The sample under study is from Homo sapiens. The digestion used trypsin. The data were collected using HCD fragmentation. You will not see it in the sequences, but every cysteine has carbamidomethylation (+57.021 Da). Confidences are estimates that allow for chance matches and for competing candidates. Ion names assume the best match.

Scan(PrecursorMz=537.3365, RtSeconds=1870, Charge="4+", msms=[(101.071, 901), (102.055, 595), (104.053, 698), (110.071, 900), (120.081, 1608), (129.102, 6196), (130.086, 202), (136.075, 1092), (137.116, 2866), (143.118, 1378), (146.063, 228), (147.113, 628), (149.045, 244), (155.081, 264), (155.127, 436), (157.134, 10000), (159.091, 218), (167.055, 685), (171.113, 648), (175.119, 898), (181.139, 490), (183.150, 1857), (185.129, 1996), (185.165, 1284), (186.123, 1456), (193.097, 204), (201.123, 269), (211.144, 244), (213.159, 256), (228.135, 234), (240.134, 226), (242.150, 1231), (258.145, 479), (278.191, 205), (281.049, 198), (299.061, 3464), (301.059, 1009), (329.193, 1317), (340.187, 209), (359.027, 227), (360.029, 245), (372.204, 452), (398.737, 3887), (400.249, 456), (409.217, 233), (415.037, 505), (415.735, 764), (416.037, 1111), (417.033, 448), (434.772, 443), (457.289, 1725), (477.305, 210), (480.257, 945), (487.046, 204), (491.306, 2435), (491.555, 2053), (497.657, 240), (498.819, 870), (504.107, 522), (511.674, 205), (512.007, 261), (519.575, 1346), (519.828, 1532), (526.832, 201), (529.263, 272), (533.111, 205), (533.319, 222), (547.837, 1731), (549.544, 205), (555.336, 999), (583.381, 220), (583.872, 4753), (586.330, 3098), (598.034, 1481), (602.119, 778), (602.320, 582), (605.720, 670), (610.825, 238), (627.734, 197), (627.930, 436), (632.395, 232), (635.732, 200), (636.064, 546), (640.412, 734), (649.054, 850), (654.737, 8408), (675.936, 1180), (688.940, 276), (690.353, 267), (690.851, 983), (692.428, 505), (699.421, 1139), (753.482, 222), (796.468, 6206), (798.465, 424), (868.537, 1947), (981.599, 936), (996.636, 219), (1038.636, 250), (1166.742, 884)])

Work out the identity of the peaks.
102.055  immonium E
143.118  internal IG-CO
155.081  internal GP
157.134  a2
171.113  internal IG
175.119  y1
183.150  internal PI-CO
185.129  b2
186.123  internal GK
211.144  internal PI
240.134  internal EK-H2O
242.150  b3
258.145  internal EK
329.193  y3
340.187  internal PIE
398.737  y7++
457.289  y4
491.306  y18++++
491.555  y18++++ iso1
519.575  y19++++
519.828  y19++++ iso1
526.832  b10++
547.837  y10++
555.336  y15+++
583.381  b11++
586.330  y5
598.034  y16+++
635.732  y17+++
654.737  y18+++
675.936  b13++
692.428  y19+++
699.421  y6
796.468  y7

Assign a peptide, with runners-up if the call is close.
AIGLKLRGKDIGKPIEKGPR [99%]